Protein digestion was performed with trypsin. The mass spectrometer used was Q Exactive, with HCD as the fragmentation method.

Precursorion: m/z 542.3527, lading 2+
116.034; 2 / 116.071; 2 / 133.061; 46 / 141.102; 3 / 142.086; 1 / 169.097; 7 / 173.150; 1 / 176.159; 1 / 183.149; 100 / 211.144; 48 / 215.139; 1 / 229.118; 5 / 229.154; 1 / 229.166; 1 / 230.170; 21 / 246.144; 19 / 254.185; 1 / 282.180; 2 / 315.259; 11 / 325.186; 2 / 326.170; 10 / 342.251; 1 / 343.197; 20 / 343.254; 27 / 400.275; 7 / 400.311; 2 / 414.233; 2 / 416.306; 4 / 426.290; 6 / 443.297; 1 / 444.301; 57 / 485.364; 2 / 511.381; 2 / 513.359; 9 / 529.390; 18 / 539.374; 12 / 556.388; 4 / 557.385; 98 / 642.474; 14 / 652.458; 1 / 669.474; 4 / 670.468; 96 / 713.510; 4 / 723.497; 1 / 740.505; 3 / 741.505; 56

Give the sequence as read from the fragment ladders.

The precursor has m/z 542.3527 and charge 2+, which gives a neutral mass of 1082.691 Da.

y ions, from the C-terminus, starting at water plus a proton (19.018):
y1 133.061: +114.043 = N
y2 246.144: +113.083 = L/I
y3 343.197: +97.053 = P
y4 414.233: +71.036 = A
Delta (MH+ - last y): 669.47 = an open gap

b ions: N-terminus first, starting mass one proton (1.007):
b1 343.254: +342.247 = L/I with the terminal +229.16
b2 444.301: +101.047 = T
b3 557.385: +113.084 = L/I
b4 670.468: +113.083 = L/I
b5 741.505: +71.037 = A
(MH+ - H2O) less the final b ion: 324.18 = an open gap

The peptide in the match is (tmt)-LTLLAPLN, at 1082.690 Da by calculation. The masses do not tell L from I, so that choice is not read from the ladders.

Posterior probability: 0.99
Labelled peaks:
- y1, 133.06
- y2, 246.14
- y3, 343.20
- y4, 414.23
- b1, 343.25
- b2, 444.30
- b3, 557.39
- b4, 670.47
- b5, 741.51
- y1-NH3, 116.03
- y2-NH3, 229.12
- y3-H2O, 325.19
- y3-NH3, 326.17
- b2-H2O, 426.29
- b3-H2O, 539.37
- b4-H2O, 652.46
- b5-H2O, 723.50
- a1, 315.26
- a2, 416.31
- a3, 529.39
- a4, 642.47
- a5, 713.51
- internal-AP-CO, 141.10
- internal-AP, 169.10
- internal-PL-CO, 183.15
- internal-PL, 211.14
- internal-TL, 215.14
- internal-LAP, 282.18
- cleaved tag, 230.17